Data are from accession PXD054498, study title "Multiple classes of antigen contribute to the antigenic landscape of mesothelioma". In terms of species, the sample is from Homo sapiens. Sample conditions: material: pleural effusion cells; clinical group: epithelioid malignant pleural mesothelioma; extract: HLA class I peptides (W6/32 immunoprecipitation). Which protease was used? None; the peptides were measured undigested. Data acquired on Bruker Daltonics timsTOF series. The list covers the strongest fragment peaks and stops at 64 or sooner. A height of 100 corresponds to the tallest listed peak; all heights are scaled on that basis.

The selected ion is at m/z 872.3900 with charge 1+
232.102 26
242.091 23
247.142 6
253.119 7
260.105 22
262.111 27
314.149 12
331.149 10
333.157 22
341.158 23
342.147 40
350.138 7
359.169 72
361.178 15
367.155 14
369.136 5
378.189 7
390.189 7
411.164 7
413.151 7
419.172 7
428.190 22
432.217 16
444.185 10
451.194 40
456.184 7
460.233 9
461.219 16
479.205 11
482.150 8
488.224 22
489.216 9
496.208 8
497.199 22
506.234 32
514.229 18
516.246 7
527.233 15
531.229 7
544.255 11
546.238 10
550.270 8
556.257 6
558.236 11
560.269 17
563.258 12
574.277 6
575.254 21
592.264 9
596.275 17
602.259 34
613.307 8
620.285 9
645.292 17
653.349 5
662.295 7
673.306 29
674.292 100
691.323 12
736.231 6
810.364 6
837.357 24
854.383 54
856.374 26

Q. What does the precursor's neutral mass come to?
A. 871.383 Da, calculated as (m/z − 1.00728) × 1.

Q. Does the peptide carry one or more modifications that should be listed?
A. None.

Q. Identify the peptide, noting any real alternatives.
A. QMVFNAY (prob. 0.90)

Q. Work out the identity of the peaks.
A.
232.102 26 ?
242.091 23 ?
247.142 6 VF internal
253.119 7 y2
260.105 22 b2
262.111 27 ?
314.149 12 ?
331.149 10 ?
333.157 22 FNA internal
341.158 23 ?
342.147 40 ?
350.138 7 ?
359.169 72 b3
361.178 15 ?
367.155 14 y3
369.136 5 ?
378.189 7 MVF internal
390.189 7 ?
411.164 7 ?
413.151 7 ?
419.172 7 ?
428.190 22 ?
432.217 16 VFNA internal
444.185 10 ?
451.194 40 ?
456.184 7 ?
460.233 9 ?
461.219 16 ?
479.205 11 ?
482.150 8 ?
488.224 22 b4-18
489.216 9 b4-17
496.208 8 ?
497.199 22 y4-17
506.234 32 b4
514.229 18 y4
516.246 7 ?
527.233 15 ?
531.229 7 ?
544.255 11 ?
546.238 10 ?
550.270 8 ?
556.257 6 ?
558.236 11 ?
560.269 17 ?
563.258 12 ?
574.277 6 ?
575.254 21 ?
592.264 9 ?
596.275 17 y5-17
602.259 34 b5-18
613.307 8 y5
620.285 9 b5
645.292 17 ?
653.349 5 ?
662.295 7 ?
673.306 29 b6-18
674.292 100 b6-17
691.323 12 b6
736.231 6 ?
810.364 6 ?
837.357 24 ?
854.383 54 precursor-18
856.374 26 ?

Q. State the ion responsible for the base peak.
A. At m/z 674.292: b6-17, corresponding to the first 6 residues (QMVFNA), charge 1+ after loss of ammonia.

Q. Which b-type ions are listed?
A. b2, b3, b4, b5 and b6.